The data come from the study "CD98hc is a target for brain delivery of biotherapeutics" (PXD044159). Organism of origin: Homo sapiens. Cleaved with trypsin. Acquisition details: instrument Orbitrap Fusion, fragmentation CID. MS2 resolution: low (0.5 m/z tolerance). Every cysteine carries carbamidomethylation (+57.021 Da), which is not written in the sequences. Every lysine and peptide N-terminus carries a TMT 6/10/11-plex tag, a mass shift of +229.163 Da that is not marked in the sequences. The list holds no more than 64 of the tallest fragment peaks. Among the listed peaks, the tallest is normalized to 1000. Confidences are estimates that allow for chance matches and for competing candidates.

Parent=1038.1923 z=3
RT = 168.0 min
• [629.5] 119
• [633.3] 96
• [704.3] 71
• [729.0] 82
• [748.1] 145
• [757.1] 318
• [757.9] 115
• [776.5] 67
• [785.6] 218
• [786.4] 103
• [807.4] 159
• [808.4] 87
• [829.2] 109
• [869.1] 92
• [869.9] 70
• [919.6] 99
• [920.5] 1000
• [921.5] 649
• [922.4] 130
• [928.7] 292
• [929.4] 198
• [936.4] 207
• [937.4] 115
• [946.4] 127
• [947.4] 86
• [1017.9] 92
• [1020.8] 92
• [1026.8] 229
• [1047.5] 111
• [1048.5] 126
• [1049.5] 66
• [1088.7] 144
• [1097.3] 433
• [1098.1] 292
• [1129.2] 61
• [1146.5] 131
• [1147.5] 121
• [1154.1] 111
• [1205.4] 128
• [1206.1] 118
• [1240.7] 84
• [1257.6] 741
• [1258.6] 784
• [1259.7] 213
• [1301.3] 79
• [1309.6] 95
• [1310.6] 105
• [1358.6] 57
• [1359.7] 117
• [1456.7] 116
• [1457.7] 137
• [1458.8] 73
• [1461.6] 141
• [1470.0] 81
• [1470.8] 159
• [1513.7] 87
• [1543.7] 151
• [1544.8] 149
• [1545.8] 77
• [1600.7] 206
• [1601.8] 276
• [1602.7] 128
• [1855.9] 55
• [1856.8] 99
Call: YEVSVIPEYFSGPGTPLTGNAATEEVR
Reliability: 99%
PTMs: only the fixed ones
Monoisotopic mass: 3111.5604 Da
Cleavages seen: 15 of 26
Protein: Collagen alpha-1(XII) chain (COL12A1, Q99715)
Protein positions: 788-814
Protein's organism: Homo sapiens
Precursor neutral mass: 3111.555 Da
Order not fixed by the main ion series: Y1-V5, P13-G14, P16-L17, G19-A21, T23-V26
What each peak is: b6 920.5, y12 1257.6, b6 13C 921.5, y21++ 1097.3, y15++ 757.1, b15++ 928.7, y16++ 785.6, b12 1600.7, y9-NH3 929.4, b5 807.4, b11 1543.7, b11 13C 1544.8, b8 1146.5, y9 946.4, y20++ 1048.5, y12++ 629.5, b10 1456.7, y10 1047.5, y17++ 829.2, b15-H2O++ 919.6, y5 633.3, b9 1309.6, b14-H2O++ 869.1, b5 13C 808.4, y9 13C 947.4, b22++ 1240.7, b10++ 729.0, b26++ 1470.0, y6 704.3, y16-H2O++ 776.5, y13 1358.6, b15 1855.9